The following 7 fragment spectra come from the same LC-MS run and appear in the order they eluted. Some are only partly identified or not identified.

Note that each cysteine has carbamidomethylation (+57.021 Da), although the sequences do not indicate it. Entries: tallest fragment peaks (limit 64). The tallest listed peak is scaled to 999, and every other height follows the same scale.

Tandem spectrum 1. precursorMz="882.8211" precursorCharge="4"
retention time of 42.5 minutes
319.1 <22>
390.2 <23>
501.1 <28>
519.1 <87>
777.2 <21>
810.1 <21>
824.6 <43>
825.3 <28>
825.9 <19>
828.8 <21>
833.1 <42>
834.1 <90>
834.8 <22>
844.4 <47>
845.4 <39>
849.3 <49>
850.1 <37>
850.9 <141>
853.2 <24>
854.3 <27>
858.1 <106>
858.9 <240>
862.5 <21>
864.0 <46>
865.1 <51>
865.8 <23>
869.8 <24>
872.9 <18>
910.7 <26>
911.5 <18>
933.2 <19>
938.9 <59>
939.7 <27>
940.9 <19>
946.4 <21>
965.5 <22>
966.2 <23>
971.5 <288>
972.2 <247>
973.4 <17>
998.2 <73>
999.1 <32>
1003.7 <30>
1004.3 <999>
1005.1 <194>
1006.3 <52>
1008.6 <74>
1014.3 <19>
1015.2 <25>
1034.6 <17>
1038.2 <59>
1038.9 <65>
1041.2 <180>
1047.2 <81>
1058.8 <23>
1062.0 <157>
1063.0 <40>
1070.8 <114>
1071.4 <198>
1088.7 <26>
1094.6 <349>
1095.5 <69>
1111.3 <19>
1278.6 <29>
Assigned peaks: [(1278.6, "y_23++"), (1004.3, "y_27+++"), (1047.2, "y_28+++ +E"), (1094.6, "y_30+++ +AA"), (319.1, "b_3 +SCA"), (390.2, "b_4 +A"), (519.1, "b_5 +E"), (844.4, "b_8 +PEV"), (1041.2, "y_28-H2O+++")]
Matches:
1) SCAAEPEVEPEAHEGDGDKKGS[+79.9663]AEGS[+79.9663]S[+79.9663]DEEGK	more likely than not, 80%

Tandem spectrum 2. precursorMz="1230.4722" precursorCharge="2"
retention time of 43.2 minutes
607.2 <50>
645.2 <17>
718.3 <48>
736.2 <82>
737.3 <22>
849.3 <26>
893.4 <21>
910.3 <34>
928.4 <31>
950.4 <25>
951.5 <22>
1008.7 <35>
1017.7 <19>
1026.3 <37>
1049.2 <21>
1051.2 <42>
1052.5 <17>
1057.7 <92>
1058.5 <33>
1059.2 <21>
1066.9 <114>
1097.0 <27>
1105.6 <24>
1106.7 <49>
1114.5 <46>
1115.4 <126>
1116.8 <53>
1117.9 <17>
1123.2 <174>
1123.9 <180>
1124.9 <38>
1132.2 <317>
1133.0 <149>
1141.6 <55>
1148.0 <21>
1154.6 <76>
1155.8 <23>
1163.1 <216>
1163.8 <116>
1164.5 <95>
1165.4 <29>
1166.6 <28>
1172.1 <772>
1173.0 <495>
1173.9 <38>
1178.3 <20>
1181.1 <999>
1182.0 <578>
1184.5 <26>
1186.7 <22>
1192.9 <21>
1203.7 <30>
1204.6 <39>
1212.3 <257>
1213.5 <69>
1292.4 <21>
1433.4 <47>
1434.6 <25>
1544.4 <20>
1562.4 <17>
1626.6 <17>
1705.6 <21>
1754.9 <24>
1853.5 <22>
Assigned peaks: [(607.2, "y_5"), (736.2, "y_6 +E"), (849.3, "y_7 +I"), (950.4, "y_8 +T"), (1433.4, "y_12"), (1115.4, "y_19++"), (1026.3, "b_9"), (718.3, "y_6-H2O"), (1544.4, "y_13-H2O"), (1066.9, "y_19-H3PO4++"), (1123.9, "y_20-H3PO4++"), (1163.8, "y_20-H2O++"), (928.4, "b_9-H3PO4"), (1705.6, "b_15-H2O"), (1754.9, "b_16-H3PO4"), (1057.7, "b_19-H3PO4++"), (1181.1, "parent-H3PO4++"), (737.3, "y_6 M+1")]
Matches:
1) NDGVKES[+79.9663]SES[+79.9663]TNTTIEDEDTK via the M+1 peak	about even, 40%
2) NDGVKESS[+79.9663]ES[+79.9663]TNTTIEDEDTK via the M+1 peak	less likely, 20%
3) NDGVKES[+79.9663]SEST[+79.9663]NTTIEDEDTK via the M+1 peak	less likely, 20%
4) NDGVKESS[+79.9663]EST[+79.9663]NTTIEDEDTK via the M+1 peak	less likely, 10%
The fragments leave the site open.

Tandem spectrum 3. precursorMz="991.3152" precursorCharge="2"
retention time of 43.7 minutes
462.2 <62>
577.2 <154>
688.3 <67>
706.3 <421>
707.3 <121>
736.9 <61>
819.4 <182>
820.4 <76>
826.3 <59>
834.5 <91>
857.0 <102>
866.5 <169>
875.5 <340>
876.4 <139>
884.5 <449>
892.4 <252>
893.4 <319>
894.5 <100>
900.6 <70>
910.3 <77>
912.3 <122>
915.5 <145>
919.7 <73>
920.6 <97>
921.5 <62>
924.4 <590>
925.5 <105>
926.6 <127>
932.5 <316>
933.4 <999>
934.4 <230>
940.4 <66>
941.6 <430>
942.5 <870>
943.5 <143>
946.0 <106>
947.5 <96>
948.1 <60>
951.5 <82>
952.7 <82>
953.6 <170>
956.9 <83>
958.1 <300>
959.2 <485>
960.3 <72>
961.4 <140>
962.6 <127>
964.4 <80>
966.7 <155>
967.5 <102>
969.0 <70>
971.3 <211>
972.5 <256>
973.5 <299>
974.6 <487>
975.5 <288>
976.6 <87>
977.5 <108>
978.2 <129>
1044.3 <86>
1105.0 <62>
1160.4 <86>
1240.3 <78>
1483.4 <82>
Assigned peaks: [(462.2, "y_4"), (577.2, "y_5 +D"), (706.3, "y_6 +E"), (819.4, "y_7 +I"), (920.6, "y_8 +T"), (1483.4, "y_12"), (961.4, "b_7"), (688.3, "y_6-H2O"), (834.5, "y_14-H3PO4++"), (964.4, "b_8-H3PO4"), (1044.3, "b_8-H2O"), (942.5, "parent-H3PO4++"), (707.3, "y_6 M+1"), (820.4, "y_7 M+1"), (921.5, "y_8 M+1")]
Matches:
1) ESS[+79.9663]DS[+79.9663]T[+79.9663]NTTIEDEDAK	less likely, 25%
2) ES[+79.9663]SDS[+79.9663]T[+79.9663]NTTIEDEDAK	less likely, 15%
3) ESS[+79.9663]DS[+79.9663]TNT[+79.9663]TIEDEDAK	less likely, 10%
4) ESS[+79.9663]DST[+79.9663]NT[+79.9663]TIEDEDAK	less likely, 10%
The fragments leave the site open.

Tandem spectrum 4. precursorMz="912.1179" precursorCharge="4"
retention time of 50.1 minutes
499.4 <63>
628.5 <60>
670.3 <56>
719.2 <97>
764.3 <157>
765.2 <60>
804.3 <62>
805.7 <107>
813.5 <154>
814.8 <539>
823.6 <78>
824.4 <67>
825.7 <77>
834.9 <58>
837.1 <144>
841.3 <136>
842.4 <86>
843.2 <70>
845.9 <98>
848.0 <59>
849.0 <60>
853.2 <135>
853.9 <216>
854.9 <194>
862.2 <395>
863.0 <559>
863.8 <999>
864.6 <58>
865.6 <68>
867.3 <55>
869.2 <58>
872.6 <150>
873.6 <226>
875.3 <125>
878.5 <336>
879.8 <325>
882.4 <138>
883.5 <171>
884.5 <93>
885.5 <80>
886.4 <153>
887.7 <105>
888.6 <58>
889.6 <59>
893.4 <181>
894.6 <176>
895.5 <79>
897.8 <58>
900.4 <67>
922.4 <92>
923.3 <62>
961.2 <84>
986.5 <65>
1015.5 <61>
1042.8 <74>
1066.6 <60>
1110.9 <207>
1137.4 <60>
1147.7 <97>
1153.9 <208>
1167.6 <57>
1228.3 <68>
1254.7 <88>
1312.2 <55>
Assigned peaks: [(764.3, "y_6"), (893.4, "y_7 +E"), (1137.4, "y_9 +DE"), (1015.5, "y_17++"), (1110.9, "y_29+++"), (1254.7, "b_23++"), (1312.2, "b_24++ +D"), (670.3, "b_6-H2O"), (875.3, "y_7-H2O or b_24+++"), (765.2, "y_6 M+1")]
Matches:
1) DAEDQEAQLKN[+0.9840]GSLDS[+79.9663]PGKQDAEDEEDEEDEK via the M+1 peak	about even, 45%
2) DAEDQEAQLKNGSLDS[+79.9663]PGKQDAEDEEDEEDEK via the M+2 peak	less likely, 35%
3) DAEDQEAQLKNGS[+79.9663]LDSPGKQDAEDEEDEEDEK via the M+2 peak	less likely, 5%

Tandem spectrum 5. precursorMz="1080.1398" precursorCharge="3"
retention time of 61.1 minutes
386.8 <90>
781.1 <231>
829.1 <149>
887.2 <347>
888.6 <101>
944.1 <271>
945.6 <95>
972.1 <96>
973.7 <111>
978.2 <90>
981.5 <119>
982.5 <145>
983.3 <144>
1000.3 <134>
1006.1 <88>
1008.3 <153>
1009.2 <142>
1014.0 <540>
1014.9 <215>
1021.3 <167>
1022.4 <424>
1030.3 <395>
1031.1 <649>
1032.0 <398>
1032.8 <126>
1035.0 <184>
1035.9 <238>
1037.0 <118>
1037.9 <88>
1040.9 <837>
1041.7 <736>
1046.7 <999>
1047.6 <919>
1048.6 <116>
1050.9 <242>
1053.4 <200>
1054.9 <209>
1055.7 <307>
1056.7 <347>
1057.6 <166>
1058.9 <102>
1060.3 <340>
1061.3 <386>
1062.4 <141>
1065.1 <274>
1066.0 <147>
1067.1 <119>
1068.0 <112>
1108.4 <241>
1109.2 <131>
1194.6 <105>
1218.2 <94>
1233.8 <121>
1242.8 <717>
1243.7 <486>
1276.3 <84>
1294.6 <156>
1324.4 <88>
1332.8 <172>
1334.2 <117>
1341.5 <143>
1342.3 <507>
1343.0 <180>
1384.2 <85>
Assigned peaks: [(386.8, "y_6++"), (887.2, "y_16++"), (944.1, "y_17++ +N"), (1008.3, "y_18++ +Q"), (1108.4, "y_20++ +SL"), (1242.8, "y_23++ +PGD"), (1022.4, "b_11"), (781.1, "y_14++ or b_16++"), (1046.7, "parent-H3PO4+++")]
Matches:
1) GDGGST[+79.9663]PTPGDSLQNPDTASEALSEPESQRR via the M+2 peak	about even, 40%
2) GDGGS[+79.9663]TPTPGDSLQNPDTASEALSEPESQRR via the M+2 peak	less likely, 20%
3) GDGGSTPT[+79.9663]PGDSLQNPDTASEALSEPESQRR via the M+2 peak	less likely, 15%
4) GDGGSTPT[+79.9663]PGDSLQN[+0.9840]PDTASEALSEPESQRR via the M+1 peak	less likely, 5%

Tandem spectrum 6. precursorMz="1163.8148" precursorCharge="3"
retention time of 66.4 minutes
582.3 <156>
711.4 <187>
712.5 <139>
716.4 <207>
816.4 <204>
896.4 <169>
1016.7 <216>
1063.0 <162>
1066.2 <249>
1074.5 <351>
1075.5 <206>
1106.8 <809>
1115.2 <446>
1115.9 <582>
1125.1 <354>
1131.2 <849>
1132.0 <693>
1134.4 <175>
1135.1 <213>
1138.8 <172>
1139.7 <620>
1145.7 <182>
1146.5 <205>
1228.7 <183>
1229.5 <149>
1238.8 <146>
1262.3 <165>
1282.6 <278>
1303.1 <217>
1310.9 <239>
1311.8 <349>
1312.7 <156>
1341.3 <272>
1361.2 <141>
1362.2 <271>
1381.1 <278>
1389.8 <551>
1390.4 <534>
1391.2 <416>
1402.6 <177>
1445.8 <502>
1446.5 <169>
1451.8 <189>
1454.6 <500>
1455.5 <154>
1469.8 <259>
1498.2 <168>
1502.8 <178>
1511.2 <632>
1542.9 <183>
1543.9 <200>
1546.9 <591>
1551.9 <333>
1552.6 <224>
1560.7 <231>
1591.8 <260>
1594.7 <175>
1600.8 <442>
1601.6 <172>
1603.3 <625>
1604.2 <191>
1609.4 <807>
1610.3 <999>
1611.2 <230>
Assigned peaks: [(896.4, "y_7"), (1074.5, "y_18++"), (1238.8, "y_21++ +DVD"), (1282.6, "y_22++ +S"), (1310.9, "y_23++ +G"), (1389.8, "y_25++ +GT"), (1454.6, "y_26++ +E"), (1511.2, "y_27++ +I"), (1546.9, "y_28++ +A"), (1603.3, "y_29++ +L"), (1106.8, "y_30+++ +I"), (582.3, "b_6"), (711.4, "b_7 +E"), (1362.2, "b_26++"), (1445.8, "b_27++ +S[+79.9663]"), (1551.9, "b_29++ +NV"), (1262.3, "y_23-H3PO4++"), (1341.3, "y_25-H3PO4++"), (1381.1, "y_25-H2O++"), (1560.7, "b_30-H3PO4++"), (1600.8, "b_30-H2O++"), (1609.4, "b_31-H3PO4++ or b_30++"), (1131.2, "parent-H3PO4+++")]
Matches:
1) NGILAIEGTGSDVDDDM[+15.9949]SGDEKQDN[+0.9840]ES[+79.9663]NVDPR	about even, 50%
2) NGILAIEGTGSDVDDDM[+15.9949]SGDEKQ[+0.9840]DNES[+79.9663]NVDPR	less likely, 25%
3) NGILAIEGTGSDVDDDM[+15.9949]SGDEKQDNES[+79.9663]N[+0.9840]VDPR	less likely, 15%

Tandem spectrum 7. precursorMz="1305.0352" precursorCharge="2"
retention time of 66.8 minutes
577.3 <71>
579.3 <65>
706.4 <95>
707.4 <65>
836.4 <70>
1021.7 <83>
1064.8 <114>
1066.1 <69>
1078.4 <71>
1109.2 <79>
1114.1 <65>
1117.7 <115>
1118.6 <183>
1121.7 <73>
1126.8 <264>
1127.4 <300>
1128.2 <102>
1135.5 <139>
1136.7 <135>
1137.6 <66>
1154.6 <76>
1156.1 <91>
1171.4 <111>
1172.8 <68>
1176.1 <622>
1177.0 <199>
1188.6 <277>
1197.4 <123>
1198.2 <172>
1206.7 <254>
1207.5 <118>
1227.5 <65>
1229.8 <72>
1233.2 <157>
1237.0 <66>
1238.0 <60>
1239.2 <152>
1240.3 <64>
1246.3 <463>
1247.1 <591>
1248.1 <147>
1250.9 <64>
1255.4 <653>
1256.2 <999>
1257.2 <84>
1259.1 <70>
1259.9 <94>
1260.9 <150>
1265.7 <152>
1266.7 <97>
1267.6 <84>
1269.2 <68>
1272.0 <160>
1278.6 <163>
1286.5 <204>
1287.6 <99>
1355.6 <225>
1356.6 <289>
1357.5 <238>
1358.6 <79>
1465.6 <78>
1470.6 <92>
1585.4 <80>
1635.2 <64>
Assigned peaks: [(577.3, "y_5"), (706.4, "y_6 +E"), (1021.7, "y_9 +TTI"), (1135.5, "y_10 +N"), (1127.4, "y_20++"), (1176.1, "y_21++ +P"), (836.4, "b_9"), (1078.4, "y_20-H3PO4++"), (1118.6, "y_10-NH3 or y_20-H2O++"), (1255.4, "parent-H3PO4++")]
Matches:
1) GSLPPAALES[+79.9663]S[+79.9663]DSTNTTIEDEDAK via the M+1 peak	less likely, 35%
2) GSLPPAALES[+79.9663]SDS[+79.9663]TNTTIEDEDAK via the M+1 peak	less likely, 20%
3) GSLPPAALESS[+79.9663]DS[+79.9663]TNTTIEDEDAK via the M+1 peak	less likely, 15%
The fragments leave the site open.

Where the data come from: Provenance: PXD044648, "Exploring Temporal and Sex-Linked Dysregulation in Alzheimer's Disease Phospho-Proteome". The sample was prepared from Mus musculus. Global hippocampal phosphoproteome profiling of the 5XFAD familial Alzheimer's disease mouse model versus wild-type mice across three ages (three, six and nine months) with equal numbers of males and females. These runs belong to the nine-month time point. Hippocampus lysed in 2% SDS with protease/phosphatase inhibitors, FASP digestion with LysC/trypsin, C18 desalting, TiO2 phosphopeptide enrichment; 300 ng injected, randomized; NanoAcquity UPLC with Orbitrap Elite LC-MS/MS. Sample details: material: hippocampus; time: 9 months of age; extract: TiO2-enriched phosphopeptides. The proteins had been digested by trypsin. Run on LTQ Orbitrap Elite, fragmented with CID. The fragment scans are low resolution (about ±0.5 m/z).